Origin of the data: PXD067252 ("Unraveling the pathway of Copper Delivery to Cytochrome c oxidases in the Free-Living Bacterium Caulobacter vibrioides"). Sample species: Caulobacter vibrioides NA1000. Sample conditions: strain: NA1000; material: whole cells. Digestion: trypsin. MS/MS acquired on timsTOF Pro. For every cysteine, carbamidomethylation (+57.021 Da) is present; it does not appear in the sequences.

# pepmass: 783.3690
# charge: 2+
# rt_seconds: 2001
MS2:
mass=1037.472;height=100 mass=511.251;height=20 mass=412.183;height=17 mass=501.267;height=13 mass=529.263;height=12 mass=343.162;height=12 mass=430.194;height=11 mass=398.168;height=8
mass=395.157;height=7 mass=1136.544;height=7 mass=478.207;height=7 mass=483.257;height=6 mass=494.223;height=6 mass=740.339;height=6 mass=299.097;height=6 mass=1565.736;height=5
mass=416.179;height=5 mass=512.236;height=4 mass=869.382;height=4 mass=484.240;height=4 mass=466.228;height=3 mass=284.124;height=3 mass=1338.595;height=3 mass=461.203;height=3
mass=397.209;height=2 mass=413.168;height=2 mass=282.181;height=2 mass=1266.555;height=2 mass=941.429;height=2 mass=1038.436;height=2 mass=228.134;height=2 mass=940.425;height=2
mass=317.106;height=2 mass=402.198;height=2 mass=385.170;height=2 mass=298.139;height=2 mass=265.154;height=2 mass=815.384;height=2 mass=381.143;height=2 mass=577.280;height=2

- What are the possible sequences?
  1. LNDSVPAEYVGMDR - 0.99

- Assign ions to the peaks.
  1037.472: y9, 511.251: b5-H2O, 412.183: b4-H2O, 501.267: a5, 529.263: b5, 343.162: b3, 430.194: b4, 1136.544: y10, 478.207: y4, 740.339: y6, 1565.736: parent, 416.179: int. NDSV, 512.236: b5-NH3, 869.382: y7, 1338.595: y12, 461.203: int. PAEY, 397.209: int. VPAE, 413.168: b4-NH3, 941.429: y8 13C, 228.134: b2, 940.425: y8, 402.198: a4, 298.139: int. PAE, 577.280: y5

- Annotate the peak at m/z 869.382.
  Ion y7 is the peak at m/z 869.382: the last 7 residues (EYVGMDR), charge 1+.

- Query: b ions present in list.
  b2, b3, b4 and b5.

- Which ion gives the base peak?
  Ion y9 is the peak at m/z 1037.472: the last 9 residues (PAEYVGMDR), charge 1+.